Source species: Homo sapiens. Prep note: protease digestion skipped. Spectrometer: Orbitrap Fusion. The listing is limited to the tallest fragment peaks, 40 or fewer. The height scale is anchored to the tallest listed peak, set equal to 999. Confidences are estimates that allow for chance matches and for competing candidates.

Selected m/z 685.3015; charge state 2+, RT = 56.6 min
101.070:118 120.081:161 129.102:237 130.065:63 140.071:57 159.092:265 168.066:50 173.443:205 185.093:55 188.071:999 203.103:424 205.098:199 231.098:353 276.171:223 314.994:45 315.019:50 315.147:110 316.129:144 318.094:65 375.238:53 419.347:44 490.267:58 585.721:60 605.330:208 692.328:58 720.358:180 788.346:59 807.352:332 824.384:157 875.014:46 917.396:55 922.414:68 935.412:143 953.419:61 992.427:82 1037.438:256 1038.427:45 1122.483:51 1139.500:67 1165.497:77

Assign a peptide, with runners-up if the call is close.
TEFKVDSDDQW
Chance of being right: 99%
Next best: none in contention

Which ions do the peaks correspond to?
mz,ion
101.070,Imm-Q
120.081,Imm-F
159.092,Imm-W
203.103,a2
205.098,y1
231.098,b2
276.171,FK internal
315.147,y2-H2O
316.129,y2-NH3
318.094,DSD internal
375.238,FKV internal
490.267,FKVD internal
605.330,b5
720.358,b6
922.414,b8
992.427,y8
1037.438,b9
1122.483,y9-NH3
1139.500,y9
1165.497,b10

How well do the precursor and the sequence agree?
That is an error of +3.7 ppm, since the calculated m/z is 685.2990.